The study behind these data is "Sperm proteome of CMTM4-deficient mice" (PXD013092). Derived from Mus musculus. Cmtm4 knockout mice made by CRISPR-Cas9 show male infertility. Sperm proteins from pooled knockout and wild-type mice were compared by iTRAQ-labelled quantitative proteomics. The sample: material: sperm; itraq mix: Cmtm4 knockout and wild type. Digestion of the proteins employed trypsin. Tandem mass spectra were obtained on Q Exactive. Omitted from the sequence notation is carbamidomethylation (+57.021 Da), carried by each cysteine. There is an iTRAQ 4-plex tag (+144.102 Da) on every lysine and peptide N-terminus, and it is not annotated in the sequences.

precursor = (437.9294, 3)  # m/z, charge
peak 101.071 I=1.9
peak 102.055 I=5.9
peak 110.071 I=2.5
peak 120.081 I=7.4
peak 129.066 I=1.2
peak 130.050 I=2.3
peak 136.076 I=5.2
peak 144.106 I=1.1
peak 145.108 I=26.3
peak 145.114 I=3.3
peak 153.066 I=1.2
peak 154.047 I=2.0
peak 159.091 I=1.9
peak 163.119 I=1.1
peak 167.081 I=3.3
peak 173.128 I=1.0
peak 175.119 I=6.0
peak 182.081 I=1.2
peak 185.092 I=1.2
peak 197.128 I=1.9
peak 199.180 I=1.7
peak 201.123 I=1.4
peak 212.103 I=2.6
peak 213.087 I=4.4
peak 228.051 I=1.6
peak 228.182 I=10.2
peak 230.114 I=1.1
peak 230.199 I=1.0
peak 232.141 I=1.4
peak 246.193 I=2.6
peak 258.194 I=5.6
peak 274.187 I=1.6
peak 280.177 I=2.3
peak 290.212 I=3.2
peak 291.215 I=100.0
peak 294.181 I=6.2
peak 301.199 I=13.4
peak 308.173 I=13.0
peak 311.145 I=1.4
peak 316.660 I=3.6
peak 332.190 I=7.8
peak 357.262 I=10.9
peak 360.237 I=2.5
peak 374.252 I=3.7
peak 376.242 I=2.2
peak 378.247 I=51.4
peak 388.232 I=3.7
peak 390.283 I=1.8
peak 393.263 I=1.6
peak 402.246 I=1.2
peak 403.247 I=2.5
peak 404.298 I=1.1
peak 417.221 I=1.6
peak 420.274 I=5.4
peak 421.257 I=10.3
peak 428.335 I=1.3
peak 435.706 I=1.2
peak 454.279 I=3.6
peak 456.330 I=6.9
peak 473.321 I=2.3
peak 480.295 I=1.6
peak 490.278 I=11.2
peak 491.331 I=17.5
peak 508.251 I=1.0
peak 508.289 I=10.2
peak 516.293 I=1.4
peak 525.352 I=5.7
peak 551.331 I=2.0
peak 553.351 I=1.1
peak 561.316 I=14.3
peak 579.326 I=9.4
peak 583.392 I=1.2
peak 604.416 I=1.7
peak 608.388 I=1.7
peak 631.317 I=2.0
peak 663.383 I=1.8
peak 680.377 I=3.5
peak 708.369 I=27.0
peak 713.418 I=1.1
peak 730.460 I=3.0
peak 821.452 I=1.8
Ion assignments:
102.06,Imm-E
136.08,Imm-Y
145.11,whole tag
173.13,int(LS-CO)
201.12,int(LS)
274.19,y1-NH3
280.18,a1
291.22,y1
308.17,b1
360.24,y2-H2O
378.25,y2
393.26,a2
403.25,b2-H2O
421.26,b2
473.32,y3-H2O
480.30,a3
490.28,b3-H2O
491.33,y3
508.29,b3
551.33,a4
561.32,b4-H2O
579.33,b4
604.42,y4
680.38,a5
708.37,b5
821.45,b6
Best match: YLSAEILSK
Confidence in the match: confident
Runners-up: none
Mods: only the fixed ones | Molecular formula: C55[13C]6H102N12[15N]2O17 | Calculated mass: 1310.7689 Da | Bond coverage: 8 of 8 | Precursor neutral mass: 1310.766 Da